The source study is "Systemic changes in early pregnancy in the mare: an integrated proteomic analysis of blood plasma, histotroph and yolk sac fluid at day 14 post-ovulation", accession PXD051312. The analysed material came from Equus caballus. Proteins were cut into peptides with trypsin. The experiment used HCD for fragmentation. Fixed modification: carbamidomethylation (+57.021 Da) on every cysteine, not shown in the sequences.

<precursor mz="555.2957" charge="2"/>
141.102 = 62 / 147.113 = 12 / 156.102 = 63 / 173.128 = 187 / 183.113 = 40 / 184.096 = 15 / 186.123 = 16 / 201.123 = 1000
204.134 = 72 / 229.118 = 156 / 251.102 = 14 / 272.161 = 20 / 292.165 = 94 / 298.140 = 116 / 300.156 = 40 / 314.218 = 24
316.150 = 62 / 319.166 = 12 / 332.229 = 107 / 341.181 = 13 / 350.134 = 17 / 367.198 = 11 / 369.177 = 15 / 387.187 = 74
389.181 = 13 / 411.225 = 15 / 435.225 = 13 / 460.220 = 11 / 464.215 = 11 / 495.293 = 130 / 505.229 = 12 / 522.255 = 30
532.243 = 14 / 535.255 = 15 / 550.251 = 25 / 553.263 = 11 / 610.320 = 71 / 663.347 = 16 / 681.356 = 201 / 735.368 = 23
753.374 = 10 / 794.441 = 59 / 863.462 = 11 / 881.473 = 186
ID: DISLADYKGK
Probability correct: 99%
Theoretical neutral mass: 1108.5764 Da
Mass error: +0.4 ppm
Backbone bonds with an ion: 8 of 9
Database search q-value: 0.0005
Protein match: Peroxiredoxin-1 (PRDX1, F6S6J4)
Measured neutral mass: 1108.577 Da
Order not shown by the fragments: D1-I2
Explained peaks:
| m/z | ion |
|---|---|
| 147.11 | y1 |
| 186.12 | y2-H2O |
| 201.12 | a2 |
| 204.13 | y2 |
| 229.12 | b2 |
| 272.16 | internal SLA |
| 292.17 | internal YK |
| 298.14 | b3-H2O |
| 300.16 | internal LAD |
| 314.22 | y3-H2O |
| 316.15 | b3 |
| 332.23 | y3 |
| 341.18 | y6²⁺ |
| 350.13 | internal ADY |
| 387.19 | internal SLAD |
| 411.23 | b4-H2O |
| 464.22 | internal DYKG |
| 495.29 | y4 |
| 610.32 | y5 |
| 663.35 | y6-H2O |
| 681.36 | y6 |
| 794.44 | y7 |
| 863.46 | y8-H2O |
| 881.47 | y8 |